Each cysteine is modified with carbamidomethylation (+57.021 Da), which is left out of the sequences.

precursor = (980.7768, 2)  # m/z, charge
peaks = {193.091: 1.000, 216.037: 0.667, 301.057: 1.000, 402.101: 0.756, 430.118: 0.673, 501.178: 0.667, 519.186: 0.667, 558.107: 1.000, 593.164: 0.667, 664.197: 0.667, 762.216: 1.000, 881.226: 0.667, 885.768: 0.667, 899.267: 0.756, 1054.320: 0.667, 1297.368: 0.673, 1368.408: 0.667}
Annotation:
* 519.19 = y3
* 762.22 = y4
* 1054.32 = y6
* 1297.37 = y7
* 1368.41 = y8
* 301.06 = b2
* 593.16 = b4
* 664.20 = b5
* 501.18 = y3-H2O
* 402.10 = a3
Candidates, best first:
#1 Y(ph)GEYAY(ph)YEY(ph)EY(ph)K [60%]
#2 YGEY(ph)AY(ph)YEY(ph)EY(ph)K [35%]
Measured neutral mass: 1959.539 Da

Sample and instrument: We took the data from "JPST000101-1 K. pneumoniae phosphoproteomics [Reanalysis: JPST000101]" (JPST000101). The biological material was derived from Klebsiella pneumoniae. The sample: extract: phosphopeptide enrichment. Proteins were proteolysed with trypsin. Instrument of acquisition: TripleTOF 5600.